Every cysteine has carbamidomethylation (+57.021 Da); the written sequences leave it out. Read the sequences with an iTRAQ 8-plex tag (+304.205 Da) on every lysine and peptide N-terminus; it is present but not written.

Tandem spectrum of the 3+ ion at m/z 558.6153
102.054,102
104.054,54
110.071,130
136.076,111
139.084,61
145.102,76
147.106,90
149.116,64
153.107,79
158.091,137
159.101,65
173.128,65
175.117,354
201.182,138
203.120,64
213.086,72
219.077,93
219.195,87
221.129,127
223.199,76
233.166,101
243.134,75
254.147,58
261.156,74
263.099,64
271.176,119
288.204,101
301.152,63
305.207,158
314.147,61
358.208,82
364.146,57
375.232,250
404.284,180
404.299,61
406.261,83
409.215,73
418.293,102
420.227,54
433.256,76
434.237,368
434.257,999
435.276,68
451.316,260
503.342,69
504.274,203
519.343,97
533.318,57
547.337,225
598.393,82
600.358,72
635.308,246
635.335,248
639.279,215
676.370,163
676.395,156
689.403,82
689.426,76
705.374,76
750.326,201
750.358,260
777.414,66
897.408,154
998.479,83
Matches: {"EIETFDMESLR": 0.99}
Chemical formula: C65[13C]7H116N17[15N]O25S | Matched intensity: 47% | Bond coverage: 10 of 10 | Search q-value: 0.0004 | Protein: Serine/threonine-protein kinase TAO3 (TAOK3, A0ABI7Z9D4) | Protein positions: 871-881
What each peak is:
175.117,y1
288.204,y2
375.232,y3
504.274,y4
635.308,y5
750.358,y6
897.408,y7
998.479,y8
434.257,b1
547.337,b2
676.370,b3
777.414,b4
158.091,y1-NH3
271.176,y2-NH3
358.208,y3-NH3
406.261,a1
519.343,a2
243.134,int(IE)
263.099,int(FD)
364.146,int(TFD)
102.054,immonium E
104.054,immonium M

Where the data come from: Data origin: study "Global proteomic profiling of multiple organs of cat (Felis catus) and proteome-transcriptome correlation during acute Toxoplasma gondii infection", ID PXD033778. Sampled organism(s): Felis catus. The protease used was trypsin. The instrument used was TripleTOF 5600.